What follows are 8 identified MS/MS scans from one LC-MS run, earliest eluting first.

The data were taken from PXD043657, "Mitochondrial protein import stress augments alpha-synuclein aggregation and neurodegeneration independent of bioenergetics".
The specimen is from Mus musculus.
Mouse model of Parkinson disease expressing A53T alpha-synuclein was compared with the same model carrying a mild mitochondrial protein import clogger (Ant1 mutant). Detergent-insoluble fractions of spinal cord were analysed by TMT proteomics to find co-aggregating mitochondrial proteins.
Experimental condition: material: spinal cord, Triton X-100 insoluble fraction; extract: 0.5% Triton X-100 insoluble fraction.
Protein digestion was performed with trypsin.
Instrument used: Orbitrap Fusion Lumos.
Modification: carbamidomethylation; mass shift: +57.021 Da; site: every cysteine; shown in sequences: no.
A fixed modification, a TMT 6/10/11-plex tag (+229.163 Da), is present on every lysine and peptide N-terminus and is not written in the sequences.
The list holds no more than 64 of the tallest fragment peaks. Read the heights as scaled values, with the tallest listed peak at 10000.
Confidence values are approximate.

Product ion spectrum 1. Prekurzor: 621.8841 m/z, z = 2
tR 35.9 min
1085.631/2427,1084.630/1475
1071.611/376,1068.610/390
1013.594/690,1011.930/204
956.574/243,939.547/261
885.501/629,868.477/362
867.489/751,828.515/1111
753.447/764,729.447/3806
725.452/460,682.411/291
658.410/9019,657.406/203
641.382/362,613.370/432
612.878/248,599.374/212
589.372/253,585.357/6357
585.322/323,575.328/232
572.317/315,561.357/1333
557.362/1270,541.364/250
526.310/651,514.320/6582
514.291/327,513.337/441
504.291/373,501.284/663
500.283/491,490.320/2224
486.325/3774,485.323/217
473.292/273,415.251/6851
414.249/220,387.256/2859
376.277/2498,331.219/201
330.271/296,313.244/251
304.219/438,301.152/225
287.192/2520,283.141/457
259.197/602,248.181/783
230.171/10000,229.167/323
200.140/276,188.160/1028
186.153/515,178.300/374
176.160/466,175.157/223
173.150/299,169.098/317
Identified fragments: 376.28 (y1), 490.32 (y2), 561.36 (y3), 658.41 (y4), 729.45 (y5), 828.52 (y6), 956.57 (y7), 287.19 (b1), 415.25 (b2), 514.32 (b3), 585.36 (b4), 682.41 (b5), 753.45 (b6), 867.49 (b7), 473.29 (y2-NH3), 641.38 (y4-NH3), 939.55 (y7-NH3), 259.20 (a1), 387.26 (a2), 486.33 (a3), 557.36 (a4), 725.45 (a6), 612.88 (prec-H2O^2), 613.37 (prec-NH3^2), 169.10 (internal AP), 283.14 (internal PAN), 230.17 (cleaved tag)
Proposed peptide: GQVAPANK (0.99)

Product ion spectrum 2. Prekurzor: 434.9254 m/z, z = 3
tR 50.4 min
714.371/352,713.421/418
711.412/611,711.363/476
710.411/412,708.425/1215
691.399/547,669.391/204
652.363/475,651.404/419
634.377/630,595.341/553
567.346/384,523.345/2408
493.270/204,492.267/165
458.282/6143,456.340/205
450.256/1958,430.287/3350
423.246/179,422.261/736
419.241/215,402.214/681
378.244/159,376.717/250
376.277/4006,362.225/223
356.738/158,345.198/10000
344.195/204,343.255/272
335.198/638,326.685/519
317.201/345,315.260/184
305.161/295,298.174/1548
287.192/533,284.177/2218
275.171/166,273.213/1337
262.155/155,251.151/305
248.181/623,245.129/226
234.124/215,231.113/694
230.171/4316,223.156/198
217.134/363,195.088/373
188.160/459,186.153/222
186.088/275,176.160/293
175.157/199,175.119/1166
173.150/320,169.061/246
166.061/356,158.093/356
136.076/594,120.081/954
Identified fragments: 376.28 (y1), 523.35 (y2), 651.40 (y3), 708.43 (y4), 423.25 (y5^2), 345.20 (b1), 458.28 (b2), 595.34 (b3), 298.17 (b3^2), 652.36 (b4), 326.69 (b4^2), 634.38 (y3-NH3), 691.40 (y4-NH3), 317.20 (a1), 430.29 (a2), 567.35 (a3), 158.09 (internal GQ-CO), 186.09 (internal GQ), 195.09 (internal HG), 223.16 (internal IH-CO), 251.15 (internal IH), 120.08 (immonium F), 230.17 (cleaved tag)
Proposed peptide: DIHGQFK (0.99)

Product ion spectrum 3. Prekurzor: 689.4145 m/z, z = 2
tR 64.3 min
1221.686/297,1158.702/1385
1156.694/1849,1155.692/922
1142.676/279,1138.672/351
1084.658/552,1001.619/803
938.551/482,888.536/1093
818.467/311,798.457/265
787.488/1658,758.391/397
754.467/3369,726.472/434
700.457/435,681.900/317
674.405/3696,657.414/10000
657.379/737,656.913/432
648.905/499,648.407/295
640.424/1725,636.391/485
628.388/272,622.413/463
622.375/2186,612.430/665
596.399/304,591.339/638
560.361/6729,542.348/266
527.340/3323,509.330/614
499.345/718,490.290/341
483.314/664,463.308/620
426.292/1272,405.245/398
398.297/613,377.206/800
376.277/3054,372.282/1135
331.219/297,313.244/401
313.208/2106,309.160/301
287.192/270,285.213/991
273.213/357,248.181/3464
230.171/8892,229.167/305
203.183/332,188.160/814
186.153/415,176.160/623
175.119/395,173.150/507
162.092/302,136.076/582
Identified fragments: 376.28 (y1), 463.31 (y2), 560.36 (y3), 674.41 (y4), 787.49 (y5), 888.54 (y6), 1001.62 (y7), 377.21 (b1), 490.29 (b2), 591.34 (b3), 818.47 (b5), 542.35 (y3-H2O), 657.38 (y4-NH3), 426.29 (b2-CH4SO), 527.34 (b3-CH4SO), 640.42 (b4-CH4SO), 754.47 (b5-CH4SO), 938.55 (b7-CH4SO), 657.41 (prec-CH4SO^2), 230.17 (cleaved tag)
Proposed peptide: M[+15.9949]LTINPSK (0.99)

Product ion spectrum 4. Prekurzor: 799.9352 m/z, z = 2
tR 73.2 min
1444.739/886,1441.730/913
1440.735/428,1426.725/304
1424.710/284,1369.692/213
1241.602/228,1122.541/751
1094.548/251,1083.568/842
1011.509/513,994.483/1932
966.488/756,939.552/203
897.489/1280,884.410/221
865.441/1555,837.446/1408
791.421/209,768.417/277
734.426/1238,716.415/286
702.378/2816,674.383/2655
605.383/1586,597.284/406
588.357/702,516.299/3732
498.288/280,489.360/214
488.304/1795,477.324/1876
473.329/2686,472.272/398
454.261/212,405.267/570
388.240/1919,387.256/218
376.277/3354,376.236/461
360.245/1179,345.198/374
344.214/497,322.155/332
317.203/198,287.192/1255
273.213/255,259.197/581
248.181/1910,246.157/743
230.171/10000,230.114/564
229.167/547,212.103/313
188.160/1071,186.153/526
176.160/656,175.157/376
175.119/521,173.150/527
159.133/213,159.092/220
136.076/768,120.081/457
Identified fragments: 376.28 (y1), 477.32 (y2), 605.38 (y3), 734.43 (y4), 897.49 (y5), 1083.57 (y6), 287.19 (b1), 388.24 (b2), 516.30 (b3), 702.38 (b4), 865.44 (b5), 994.48 (b6), 1122.54 (b7), 588.36 (y3-NH3), 716.42 (y4-H2O), 498.29 (b3-H2O), 259.20 (a1), 360.25 (a2), 488.30 (a3), 674.38 (a4), 837.45 (a5), 966.49 (a6), 1094.55 (a7), 791.42 (prec-NH3^2), 212.10 (internal TQ-H2O), 230.11 (internal TQ), 136.08 (immonium Y), 159.09 (immonium W), 230.17 (cleaved tag)
Proposed peptide: GTQWYEQTK (0.99)

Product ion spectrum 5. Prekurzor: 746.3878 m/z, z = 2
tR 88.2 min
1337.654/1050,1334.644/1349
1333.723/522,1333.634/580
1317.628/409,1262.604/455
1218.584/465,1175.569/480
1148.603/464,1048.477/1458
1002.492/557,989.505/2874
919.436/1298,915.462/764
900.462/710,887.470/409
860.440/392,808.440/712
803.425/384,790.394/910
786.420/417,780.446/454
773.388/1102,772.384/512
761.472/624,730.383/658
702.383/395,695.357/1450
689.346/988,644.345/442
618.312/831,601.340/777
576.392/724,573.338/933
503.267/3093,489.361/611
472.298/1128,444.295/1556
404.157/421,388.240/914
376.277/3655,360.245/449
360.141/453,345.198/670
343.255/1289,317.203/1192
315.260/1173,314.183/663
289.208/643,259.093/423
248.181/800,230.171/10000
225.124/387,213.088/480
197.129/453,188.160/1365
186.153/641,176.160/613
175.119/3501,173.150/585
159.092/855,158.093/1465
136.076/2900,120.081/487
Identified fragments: 175.12 (y1), 444.30 (y4), 573.34 (y5), 702.38 (y6), 803.43 (y7), 989.51 (y8), 1175.57 (y10), 317.20 (b1), 388.24 (b2), 503.27 (b3), 689.35 (b4), 790.39 (b5), 919.44 (b6), 1048.48 (b7), 1218.58 (b9), 158.09 (y1-NH3), 314.18 (y3-NH3), 772.38 (b5-H2O), 289.21 (a1), 360.25 (a2), 360.14 (internal TEE), 159.09 (immonium W), 230.17 (cleaved tag)
Proposed peptide: SADWTEELGVR (0.99)

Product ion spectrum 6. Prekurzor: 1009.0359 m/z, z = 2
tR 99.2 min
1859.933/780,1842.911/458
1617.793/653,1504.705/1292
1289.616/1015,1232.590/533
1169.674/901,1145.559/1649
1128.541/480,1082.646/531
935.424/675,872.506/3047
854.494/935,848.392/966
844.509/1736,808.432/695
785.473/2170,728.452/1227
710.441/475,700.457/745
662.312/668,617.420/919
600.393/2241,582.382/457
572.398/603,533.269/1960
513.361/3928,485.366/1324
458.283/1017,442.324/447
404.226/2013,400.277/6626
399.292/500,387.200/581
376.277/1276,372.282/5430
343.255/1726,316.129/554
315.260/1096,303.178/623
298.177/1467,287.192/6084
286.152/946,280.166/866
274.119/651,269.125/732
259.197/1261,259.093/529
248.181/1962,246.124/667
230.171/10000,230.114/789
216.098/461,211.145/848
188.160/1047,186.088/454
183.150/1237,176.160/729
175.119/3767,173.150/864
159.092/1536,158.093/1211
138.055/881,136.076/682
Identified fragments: 175.12 (y1), 303.18 (y2), 404.23 (y3), 533.27 (y4), 662.31 (y5), 848.39 (y6), 935.42 (y7), 1145.56 (y9), 1232.59 (y10), 1289.62 (y11), 1504.71 (y13), 1617.79 (y14), 287.19 (b1), 400.28 (b2), 513.36 (b3), 600.39 (b4), 728.45 (b5), 785.47 (b6), 872.51 (b7), 1082.65 (b9), 1169.67 (b10), 158.09 (y1-NH3), 286.15 (y2-NH3), 387.20 (y3-NH3), 1128.54 (y9-NH3), 582.38 (b4-H2O), 710.44 (b5-H2O), 854.49 (b7-H2O), 259.20 (a1), 372.28 (a2), 485.37 (a3), 572.40 (a4), 700.46 (a5), 844.51 (a7), 183.15 (internal PL-CO), 186.09 (internal QG), 211.15 (internal PL), 216.10 (internal SQ), 230.11 (internal TQ), 246.12 (internal SW-CO), 259.09 (internal EE), 274.12 (internal SW), 280.17 (internal SPL-H2O), 298.18 (internal SPL), 316.13 (internal WE), 159.09 (immonium W), 230.17 (cleaved tag)
Proposed peptide: GLLSQGSPLSWEETQR (0.99)

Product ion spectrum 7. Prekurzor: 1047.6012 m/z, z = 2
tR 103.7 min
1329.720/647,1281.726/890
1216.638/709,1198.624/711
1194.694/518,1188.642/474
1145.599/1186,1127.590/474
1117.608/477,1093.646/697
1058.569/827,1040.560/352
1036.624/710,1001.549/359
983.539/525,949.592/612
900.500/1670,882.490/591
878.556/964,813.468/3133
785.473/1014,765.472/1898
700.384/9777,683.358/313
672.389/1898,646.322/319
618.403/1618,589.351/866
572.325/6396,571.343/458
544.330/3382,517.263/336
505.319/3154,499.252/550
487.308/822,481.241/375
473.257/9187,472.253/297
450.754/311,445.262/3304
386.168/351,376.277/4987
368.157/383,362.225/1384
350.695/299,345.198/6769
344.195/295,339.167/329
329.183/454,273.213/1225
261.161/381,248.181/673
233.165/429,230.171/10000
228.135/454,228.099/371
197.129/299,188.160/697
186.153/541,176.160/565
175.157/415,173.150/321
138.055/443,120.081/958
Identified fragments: 376.28 (y1), 505.32 (y2), 618.40 (y3), 765.47 (y4), 878.56 (y5), 949.59 (y6), 1036.62 (y7), 1093.65 (y8), 1194.69 (y9), 1281.73 (y10), 345.20 (b1), 473.26 (b2), 572.33 (b3), 700.38 (b4), 813.47 (b5), 900.50 (b6), 1001.55 (b7), 1058.57 (b8), 1145.60 (b9), 1216.64 (b10), 1329.72 (b11), 487.31 (y2-H2O), 683.36 (b4-NH3), 882.49 (b6-H2O), 983.54 (b7-H2O), 1040.56 (b8-H2O), 1127.59 (b9-H2O), 1198.62 (b10-H2O), 445.26 (a2), 544.33 (a3), 672.39 (a4), 785.47 (a5), 1117.61 (a9), 1188.64 (a10), 228.14 (internal QV), 233.17 (internal LF-CO), 261.16 (internal LF), 329.18 (internal QIS), 120.08 (immonium F), 230.17 (cleaved tag)
Proposed peptide: DQVQISTGSALFIEK (0.99)

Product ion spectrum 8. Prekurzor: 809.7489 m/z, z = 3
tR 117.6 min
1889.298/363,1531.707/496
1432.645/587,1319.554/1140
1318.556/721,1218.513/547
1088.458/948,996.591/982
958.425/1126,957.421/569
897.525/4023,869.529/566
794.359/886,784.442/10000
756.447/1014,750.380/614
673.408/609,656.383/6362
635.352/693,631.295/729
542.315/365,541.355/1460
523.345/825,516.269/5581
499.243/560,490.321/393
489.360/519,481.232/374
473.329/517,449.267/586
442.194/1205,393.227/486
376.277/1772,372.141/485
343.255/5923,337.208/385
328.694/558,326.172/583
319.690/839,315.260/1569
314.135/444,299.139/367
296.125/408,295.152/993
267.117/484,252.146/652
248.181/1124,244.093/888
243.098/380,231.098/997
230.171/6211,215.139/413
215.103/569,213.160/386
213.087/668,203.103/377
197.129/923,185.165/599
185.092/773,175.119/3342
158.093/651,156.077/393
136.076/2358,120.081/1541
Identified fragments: 175.12 (y1), 516.27 (y4), 631.30 (y5), 794.36 (y6), 957.42 (y7), 1088.46 (y8), 1318.56 (y10), 343.26 (b1), 541.36 (b3), 656.38 (b4), 784.44 (b5), 897.53 (b6), 996.59 (b7), 158.09 (y1-NH3), 295.15 (y2-NH3), 499.24 (y4-NH3), 523.35 (b3-H2O), 315.26 (a1), 756.45 (a5), 869.53 (a6), 185.17 (internal IV-CO), 197.13 (internal LT-H2O), 203.10 (internal TE-CO), 213.09 (internal TE-H2O), 213.16 (internal IV), 215.14 (internal LT), 231.10 (internal TE), 244.09 (internal DQ), 296.13 (internal PTD-H2O), 314.14 (internal PTD), 442.19 (internal PTDQ), 120.08 (immonium F), 136.08 (immonium Y), 230.17 (cleaved tag), 1319.55 (y10 iso1)
Proposed peptide: IPTDQIVLTEMYYDGFHR (0.99)